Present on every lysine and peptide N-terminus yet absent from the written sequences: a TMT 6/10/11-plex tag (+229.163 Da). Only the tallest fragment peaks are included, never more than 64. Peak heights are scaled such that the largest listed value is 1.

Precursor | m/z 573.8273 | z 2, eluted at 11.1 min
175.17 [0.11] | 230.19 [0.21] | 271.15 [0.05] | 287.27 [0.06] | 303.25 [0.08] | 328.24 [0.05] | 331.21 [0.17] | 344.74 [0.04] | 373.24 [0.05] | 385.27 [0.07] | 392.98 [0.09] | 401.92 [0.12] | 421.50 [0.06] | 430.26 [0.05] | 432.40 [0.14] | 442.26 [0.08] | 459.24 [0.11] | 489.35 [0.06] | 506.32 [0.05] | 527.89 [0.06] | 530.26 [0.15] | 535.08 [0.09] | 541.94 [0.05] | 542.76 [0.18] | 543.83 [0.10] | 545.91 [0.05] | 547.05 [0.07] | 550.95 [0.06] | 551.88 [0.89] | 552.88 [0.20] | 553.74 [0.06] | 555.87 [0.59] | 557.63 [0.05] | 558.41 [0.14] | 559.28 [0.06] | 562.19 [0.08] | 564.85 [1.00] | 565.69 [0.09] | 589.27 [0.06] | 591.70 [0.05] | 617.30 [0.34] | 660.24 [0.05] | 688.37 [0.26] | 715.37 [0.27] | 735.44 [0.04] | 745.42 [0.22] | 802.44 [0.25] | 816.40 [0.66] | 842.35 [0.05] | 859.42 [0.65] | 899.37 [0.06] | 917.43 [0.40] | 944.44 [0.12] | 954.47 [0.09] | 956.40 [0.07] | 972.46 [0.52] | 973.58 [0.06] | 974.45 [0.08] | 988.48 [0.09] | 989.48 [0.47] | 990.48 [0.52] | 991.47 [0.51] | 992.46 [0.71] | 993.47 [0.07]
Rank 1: TTGQAGGGLR
Confidence in the match: 99%
Formula: C44[13C]4H84N15[15N]O16; Bonds covered: 9 of 9; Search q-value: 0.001; Species: Homo sapiens; Precursor neutral mass: 1145.640 Da
Peaks accounted for:
175.17	y1
230.19	y5++
271.15	y2-NH3
303.25	a1
328.24	y3-NH3
331.21	b1
385.27	y4-NH3
432.40	b2
442.26	y5-NH3
459.24	y5
489.35	b3
530.26	y6
564.85	prec-H2O++
589.27	a4
617.30	b4
688.37	b5
715.37	y8
745.42	b6
802.44	b7
816.40	y9
842.35	b8-NH3
859.42	b8
954.47	b9-H2O
972.46	b9
973.58	b9 isotope

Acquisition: Organism of origin: Homo sapiens. Peptides were produced with trypsin as the protease. Note that the data were acquired on Orbitrap Fusion Lumos with CID fragmentation. Fragment masses are of low resolution, good to about 0.5 m/z.